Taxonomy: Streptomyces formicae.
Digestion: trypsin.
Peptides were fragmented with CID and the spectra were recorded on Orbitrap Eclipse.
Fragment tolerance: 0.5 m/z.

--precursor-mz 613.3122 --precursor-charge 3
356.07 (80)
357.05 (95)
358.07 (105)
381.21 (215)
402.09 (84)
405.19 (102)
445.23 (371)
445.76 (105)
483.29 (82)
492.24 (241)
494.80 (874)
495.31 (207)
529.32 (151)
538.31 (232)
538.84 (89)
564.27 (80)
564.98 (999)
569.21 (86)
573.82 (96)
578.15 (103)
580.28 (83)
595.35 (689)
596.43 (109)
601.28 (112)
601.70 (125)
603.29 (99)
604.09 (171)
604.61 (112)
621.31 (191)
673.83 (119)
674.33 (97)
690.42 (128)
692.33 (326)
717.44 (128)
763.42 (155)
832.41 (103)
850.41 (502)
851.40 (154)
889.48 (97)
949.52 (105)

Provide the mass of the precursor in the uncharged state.
Evaluating 3 × (m/z − 1.00728) gives 1836.915 Da.

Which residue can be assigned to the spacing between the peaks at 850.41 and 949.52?
The observed gap, 99.11, agrees with the residue mass of valine (V), 99.07.

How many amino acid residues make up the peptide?
Number of residues: 15.

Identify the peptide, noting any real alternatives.
1. [TMTpro]-AEGQAQVSAAESETR: secure, 99%

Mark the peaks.
405.19 y3, 445.23 b6²⁺, 492.24 y4, 494.80 b7²⁺, 529.32 b8-H2O²⁺, 538.31 b8²⁺, 564.98 b9-H2O²⁺, 573.82 b9²⁺, 603.29 y5-H2O, 621.31 y5, 673.83 b11²⁺, 690.42 b4, 692.33 y6, 717.44 b12²⁺, 763.42 y7, 832.41 b14²⁺ or y8-H2O, 850.41 y8, 851.40 y8 iso1, 889.48 b6, 949.52 y9

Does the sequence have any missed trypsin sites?
None present.